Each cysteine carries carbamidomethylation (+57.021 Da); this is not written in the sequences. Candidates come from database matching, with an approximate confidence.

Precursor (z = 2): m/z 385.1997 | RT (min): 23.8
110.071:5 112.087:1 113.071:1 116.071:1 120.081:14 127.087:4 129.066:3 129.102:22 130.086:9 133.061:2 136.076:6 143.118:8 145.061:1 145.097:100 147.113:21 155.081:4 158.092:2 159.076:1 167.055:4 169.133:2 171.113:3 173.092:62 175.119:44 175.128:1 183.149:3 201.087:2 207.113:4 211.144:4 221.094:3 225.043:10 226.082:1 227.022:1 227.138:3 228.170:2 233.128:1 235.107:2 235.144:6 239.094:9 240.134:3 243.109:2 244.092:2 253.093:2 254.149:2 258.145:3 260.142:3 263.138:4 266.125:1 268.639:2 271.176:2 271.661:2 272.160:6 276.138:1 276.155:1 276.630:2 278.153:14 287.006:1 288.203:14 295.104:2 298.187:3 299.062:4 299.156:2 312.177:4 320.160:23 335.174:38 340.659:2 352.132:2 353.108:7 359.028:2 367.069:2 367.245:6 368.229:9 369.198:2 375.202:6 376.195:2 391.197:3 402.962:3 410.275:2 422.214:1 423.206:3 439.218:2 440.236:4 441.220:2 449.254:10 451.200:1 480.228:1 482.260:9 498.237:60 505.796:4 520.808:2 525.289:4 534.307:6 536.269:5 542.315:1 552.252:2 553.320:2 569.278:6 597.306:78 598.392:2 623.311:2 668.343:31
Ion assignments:
ion	m/z
y1	147.113
y2	278.153
y3	335.174
y4	498.237
y5	597.306
y5^2+	299.156
y6	668.343
b2	173.092
b3	272.160
y1-18	129.102
y1-17	130.086
y2-18	260.142
y4-18	480.228
b2-18	155.081
b3-18	254.149
a2	145.097
precursor-18^2+	376.195
internal-AV-28	143.118
internal-AV	171.113
internal-YG	221.094
internal-VY-28	235.144
internal-VY	263.138
internal-VYG	320.160
internal-YGM	352.132
internal-AVYG	391.197
internal-VYGM	451.200
Y immonium	136.076
Candidate: TAVYGMK
Certainty: 99%
Precursor error: +1.1 ppm
Intensity explained: 64%
Bond coverage: 6 of 6
Protein: Predicted NAD-dependent oxidoreductase (A0A0F7SL07)
Location: 147-153
Residues whose order the peaks leave open: none

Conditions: Source organism: Phaffia rhodozyma. Conditions of this sample: strain: CBS 6938; material: cells; time: 12 h culture; extract: K-ε-GG ubiquitin remnant peptide enrichment. Digest: trypsin. Acquisition: HCD on Q Exactive HF-X.